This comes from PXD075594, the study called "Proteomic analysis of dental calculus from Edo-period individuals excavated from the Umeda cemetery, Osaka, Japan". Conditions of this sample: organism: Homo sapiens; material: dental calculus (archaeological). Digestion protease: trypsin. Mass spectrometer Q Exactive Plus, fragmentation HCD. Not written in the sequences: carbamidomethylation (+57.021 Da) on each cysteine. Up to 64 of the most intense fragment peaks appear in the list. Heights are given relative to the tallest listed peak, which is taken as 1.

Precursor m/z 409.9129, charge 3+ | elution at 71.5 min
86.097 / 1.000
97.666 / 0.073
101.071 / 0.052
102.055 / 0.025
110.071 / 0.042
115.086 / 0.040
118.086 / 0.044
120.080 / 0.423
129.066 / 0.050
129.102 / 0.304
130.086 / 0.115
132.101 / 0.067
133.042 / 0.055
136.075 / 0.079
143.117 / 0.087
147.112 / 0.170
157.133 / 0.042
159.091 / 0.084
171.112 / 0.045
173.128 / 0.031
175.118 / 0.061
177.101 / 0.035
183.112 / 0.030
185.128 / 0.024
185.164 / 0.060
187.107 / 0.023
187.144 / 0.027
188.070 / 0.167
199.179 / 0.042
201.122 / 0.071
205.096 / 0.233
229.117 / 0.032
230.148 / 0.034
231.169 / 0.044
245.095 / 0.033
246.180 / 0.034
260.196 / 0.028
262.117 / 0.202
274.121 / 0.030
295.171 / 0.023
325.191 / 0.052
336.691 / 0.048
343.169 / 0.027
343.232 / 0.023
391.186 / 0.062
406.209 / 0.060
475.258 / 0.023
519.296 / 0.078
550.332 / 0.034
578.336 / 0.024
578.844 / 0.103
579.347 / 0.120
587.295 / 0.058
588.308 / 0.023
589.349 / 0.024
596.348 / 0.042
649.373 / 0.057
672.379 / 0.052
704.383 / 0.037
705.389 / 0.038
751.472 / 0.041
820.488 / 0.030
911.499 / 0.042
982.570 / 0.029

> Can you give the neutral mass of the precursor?
1226.717 Da, from (m/z − 1.00728) × 3.

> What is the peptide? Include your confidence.
1. AGLRPTILCVK (0.99)

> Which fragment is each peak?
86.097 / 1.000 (immonium L/I)
97.666 / 0.073 (?)
101.071 / 0.052 (a2)
102.055 / 0.025 (?)
110.071 / 0.042 (?)
115.086 / 0.040 (?)
118.086 / 0.044 (?)
120.080 / 0.423 (?)
129.066 / 0.050 (b2)
129.102 / 0.304 (y1-H2O)
130.086 / 0.115 (y1-NH3)
132.101 / 0.067 (?)
133.042 / 0.055 (immonium C(cam))
136.075 / 0.079 (?)
143.117 / 0.087 (?)
147.112 / 0.170 (y1)
157.133 / 0.042 (?)
159.091 / 0.084 (?)
171.112 / 0.045 (?)
173.128 / 0.031 (?)
175.118 / 0.061 (?)
177.101 / 0.035 (?)
183.112 / 0.030 (?)
185.128 / 0.024 (?)
185.164 / 0.060 (?)
187.107 / 0.023 (?)
187.144 / 0.027 (?)
188.070 / 0.167 (?)
199.179 / 0.042 (?)
201.122 / 0.071 (?)
205.096 / 0.233 (?)
229.117 / 0.032 (?)
230.148 / 0.034 (?)
231.169 / 0.044 (?)
245.095 / 0.033 (?)
246.180 / 0.034 (y2)
260.196 / 0.028 (?)
262.117 / 0.202 (?)
274.121 / 0.030 (?)
295.171 / 0.023 (?)
325.191 / 0.052 (?)
336.691 / 0.048 (?)
343.169 / 0.027 (?)
343.232 / 0.023 (?)
391.186 / 0.062 (?)
406.209 / 0.060 (y3)
475.258 / 0.023 (?)
519.296 / 0.078 (y4)
550.332 / 0.034 (y9++)
578.336 / 0.024 (b6-H2O)
578.844 / 0.103 (y10++)
579.347 / 0.120 (y10++ isotope)
587.295 / 0.058 (?)
588.308 / 0.023 (?)
589.349 / 0.024 (?)
596.348 / 0.042 (b6)
649.373 / 0.057 (?)
672.379 / 0.052 (?)
704.383 / 0.037 (?)
705.389 / 0.038 (?)
751.472 / 0.041 (?)
820.488 / 0.030 (?)
911.499 / 0.042 (?)
982.570 / 0.029 (?)

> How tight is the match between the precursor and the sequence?
The calculated m/z is 409.9129, so the error is 0.0 ppm.

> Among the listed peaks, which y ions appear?
y1, y2, y3, y4, y9 and y10.

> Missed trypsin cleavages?
None present.

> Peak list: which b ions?
b2 and b6.